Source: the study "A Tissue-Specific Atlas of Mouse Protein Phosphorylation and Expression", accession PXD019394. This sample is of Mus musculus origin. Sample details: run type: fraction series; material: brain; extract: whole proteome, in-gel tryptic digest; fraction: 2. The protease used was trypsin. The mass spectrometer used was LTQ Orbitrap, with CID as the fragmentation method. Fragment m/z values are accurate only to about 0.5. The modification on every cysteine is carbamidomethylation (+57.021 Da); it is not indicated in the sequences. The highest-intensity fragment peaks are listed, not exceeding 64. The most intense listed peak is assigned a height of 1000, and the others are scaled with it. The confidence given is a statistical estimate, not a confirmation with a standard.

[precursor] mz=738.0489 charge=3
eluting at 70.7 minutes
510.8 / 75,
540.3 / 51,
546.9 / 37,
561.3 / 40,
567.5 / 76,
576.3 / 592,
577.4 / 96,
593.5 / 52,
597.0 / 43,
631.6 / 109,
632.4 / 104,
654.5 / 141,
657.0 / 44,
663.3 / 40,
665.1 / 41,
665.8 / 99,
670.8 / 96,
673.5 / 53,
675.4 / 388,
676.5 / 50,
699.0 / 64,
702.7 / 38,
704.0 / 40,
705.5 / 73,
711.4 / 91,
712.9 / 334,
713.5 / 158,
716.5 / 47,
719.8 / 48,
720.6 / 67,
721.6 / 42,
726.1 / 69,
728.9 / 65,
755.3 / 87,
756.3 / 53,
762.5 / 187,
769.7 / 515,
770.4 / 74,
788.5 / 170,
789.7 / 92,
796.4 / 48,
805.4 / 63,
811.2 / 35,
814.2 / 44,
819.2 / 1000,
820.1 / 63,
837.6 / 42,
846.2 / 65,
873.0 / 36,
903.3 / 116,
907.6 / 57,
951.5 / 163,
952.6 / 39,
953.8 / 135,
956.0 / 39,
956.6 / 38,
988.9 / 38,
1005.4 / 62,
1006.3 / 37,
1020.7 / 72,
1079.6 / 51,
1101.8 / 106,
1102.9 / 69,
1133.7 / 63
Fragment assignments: 576.3 is y5 | 675.4 is y6 | 788.5 is y7 | 951.5 is y8 | 1079.6 is y9 | 597.0 is y10(2+) | 1020.7 is b9 | 1133.7 is b10 | 631.6 is b11(2+) | 712.9 is b12(2+) | 769.7 is b13(2+) | 819.2 is b14(2+) | 903.3 is b16(2+) | 953.8 is b17(2+) | 577.4 is y5+i | 676.5 is y6+i | 789.7 is y7+i | 952.6 is y8+i
Proposed peptides:
1. VHPSEDEILIQYLVPATCK, 99%
Elemental formula: C99H158N24O31S; Intensity explained: 57%; Protein: Huntingtin (Htt, P42859); Protein positions: 2707-2725; Protein's organism: Mus musculus; Order not fixed by the main ion series: V1-L9, P15-A16, C18-K19